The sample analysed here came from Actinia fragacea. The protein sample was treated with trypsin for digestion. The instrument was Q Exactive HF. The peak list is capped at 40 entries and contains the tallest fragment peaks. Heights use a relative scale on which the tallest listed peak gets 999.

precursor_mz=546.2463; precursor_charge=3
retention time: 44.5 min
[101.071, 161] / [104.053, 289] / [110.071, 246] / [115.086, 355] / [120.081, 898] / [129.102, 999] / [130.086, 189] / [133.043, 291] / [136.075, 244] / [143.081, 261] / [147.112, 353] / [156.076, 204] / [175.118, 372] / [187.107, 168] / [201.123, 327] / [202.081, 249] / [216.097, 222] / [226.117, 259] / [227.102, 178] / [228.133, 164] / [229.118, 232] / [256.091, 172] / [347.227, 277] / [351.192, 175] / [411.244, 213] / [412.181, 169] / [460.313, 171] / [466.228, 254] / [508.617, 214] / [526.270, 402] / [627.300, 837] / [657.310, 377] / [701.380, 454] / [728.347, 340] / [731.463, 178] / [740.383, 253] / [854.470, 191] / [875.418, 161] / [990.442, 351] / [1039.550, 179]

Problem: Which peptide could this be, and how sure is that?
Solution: SNTNMVDFAMDVHR
How sure: 0.99

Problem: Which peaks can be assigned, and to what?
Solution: immonium M 104.05, immonium H 110.07, immonium F 120.08, y1+ 175.12, b2+ 202.08, y3+ 411.24, y4+ 526.27, y5+ 657.31, y6+ 728.35, y7+ 875.42, y8+ 990.44

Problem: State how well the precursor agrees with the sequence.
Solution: The calculated m/z equals 546.2451; accordingly, the error equals +2.3 ppm.

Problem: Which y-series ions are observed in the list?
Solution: y1, y3, y4, y5, y6, y7 and y8.

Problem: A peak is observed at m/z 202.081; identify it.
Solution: You are looking at b2+ at m/z 202.081, which corresponds to the first 2 residues (SN), charge 1+.

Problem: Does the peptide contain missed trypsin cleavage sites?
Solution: The peptide contains none.